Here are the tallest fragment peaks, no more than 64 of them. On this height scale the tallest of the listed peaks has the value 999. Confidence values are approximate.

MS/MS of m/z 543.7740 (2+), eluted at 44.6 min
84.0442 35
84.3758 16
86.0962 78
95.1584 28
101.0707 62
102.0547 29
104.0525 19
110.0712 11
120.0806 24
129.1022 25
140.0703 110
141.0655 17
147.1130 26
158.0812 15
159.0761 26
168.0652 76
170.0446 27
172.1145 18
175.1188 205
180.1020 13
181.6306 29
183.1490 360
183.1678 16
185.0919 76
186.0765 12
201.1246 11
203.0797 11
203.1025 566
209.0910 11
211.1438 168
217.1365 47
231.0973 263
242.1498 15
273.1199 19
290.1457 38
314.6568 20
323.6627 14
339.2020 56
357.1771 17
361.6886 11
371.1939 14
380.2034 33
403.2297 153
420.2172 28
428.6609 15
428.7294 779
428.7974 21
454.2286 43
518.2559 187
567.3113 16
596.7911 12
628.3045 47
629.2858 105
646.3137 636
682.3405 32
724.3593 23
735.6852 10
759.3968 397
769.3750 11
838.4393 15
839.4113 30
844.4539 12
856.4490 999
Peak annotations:
- 856.45: y7
- 428.73: y7^2
- 646.31: y5
- 203.10: a2
- 759.40: y6
- 183.15: internal-PL-28
- 231.10: b2
- 175.12: y1
- 518.26: y4
- 211.14: internal-PL
- 403.23: y3
- 629.29: y5-17
- 86.10: imm L/I
- 101.07: imm Q
- 339.20: internal-PLQ
- 628.30: y5-18
- 454.23: internal-PLQD
- 290.15: y2
- 84.04: imm E-18
- 380.20: y6^2
- 682.34: internal-PLQDLD
- 102.05: imm E
- 420.22: y7-17^2
- 314.66: y5-18^2
- 273.12: y2-17
- 357.18: internal-LQD
- 567.31: internal-PLQDL
- 838.44: y7-18
- 242.15: internal-LQ
- 371.19: y6-18^2
- 323.66: y5^2
Best candidate: TEPLQDLDR
Reliability: 99%
Modifications: none
Elemental formula: C45H75N13O18
Error: -1.7 ppm
Share of listed intensity explained: 87%
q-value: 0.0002
Precursor neutral mass: 1085.533 Da
Order taken from the database: T1-E2

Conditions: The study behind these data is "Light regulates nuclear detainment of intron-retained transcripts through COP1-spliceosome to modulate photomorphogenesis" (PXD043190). Organism: Arabidopsis thaliana. Experimental condition: genotype: DCS3 overexpression (HA tag); treatment: immunoprecipitation bait DCS3 (HA tag). Proteolytic enzyme: trypsin. Data were collected with HCD fragmentation on Orbitrap Fusion.